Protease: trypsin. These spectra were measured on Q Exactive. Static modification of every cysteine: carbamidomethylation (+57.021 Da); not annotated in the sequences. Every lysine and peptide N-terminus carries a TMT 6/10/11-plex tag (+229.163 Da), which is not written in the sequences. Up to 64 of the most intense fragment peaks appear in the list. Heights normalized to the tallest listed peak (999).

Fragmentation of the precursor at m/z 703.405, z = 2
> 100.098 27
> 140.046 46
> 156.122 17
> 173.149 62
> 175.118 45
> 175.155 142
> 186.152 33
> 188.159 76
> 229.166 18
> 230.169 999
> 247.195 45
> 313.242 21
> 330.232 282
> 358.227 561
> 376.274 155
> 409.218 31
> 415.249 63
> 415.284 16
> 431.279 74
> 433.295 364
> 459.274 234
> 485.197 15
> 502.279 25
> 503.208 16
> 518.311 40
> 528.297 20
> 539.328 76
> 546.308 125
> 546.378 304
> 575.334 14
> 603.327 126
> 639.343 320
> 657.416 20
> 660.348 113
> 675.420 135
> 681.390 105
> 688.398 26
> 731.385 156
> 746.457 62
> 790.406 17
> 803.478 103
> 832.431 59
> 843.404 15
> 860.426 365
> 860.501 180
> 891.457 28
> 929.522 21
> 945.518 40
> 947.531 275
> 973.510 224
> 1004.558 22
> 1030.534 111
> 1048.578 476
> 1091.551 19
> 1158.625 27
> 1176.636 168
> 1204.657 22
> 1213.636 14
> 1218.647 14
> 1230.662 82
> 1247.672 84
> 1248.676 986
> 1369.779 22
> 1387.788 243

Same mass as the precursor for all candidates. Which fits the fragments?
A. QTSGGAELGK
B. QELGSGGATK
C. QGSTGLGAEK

QTSGGAELGK, candidate A. Per candidate, the matched b and y ions number 18 for A, 4 for B and 10 for C.

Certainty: 99%
Peaks accounted for: 230.169 -> intact tag, 330.232 -> a1, 358.227 -> b1, 376.274 -> y1, 415.284 -> y2-H2O, 431.279 -> a2, 433.295 -> y2, 459.274 -> b2, 518.311 -> a3, 528.297 -> b3-H2O, 546.308 -> b3, 546.378 -> y3, 575.334 -> a4, 603.327 -> b4, 657.416 -> y4-H2O, 660.348 -> b5, 675.420 -> y4, 731.385 -> b6, 746.457 -> y5, 803.478 -> y6, 832.431 -> a7, 843.404 -> b7-NH3, 860.426 -> b7, 860.501 -> y7, 929.522 -> y8-H2O, 945.518 -> a8, 947.531 -> y8, 973.510 -> b8, 1030.534 -> b9, 1048.578 -> y9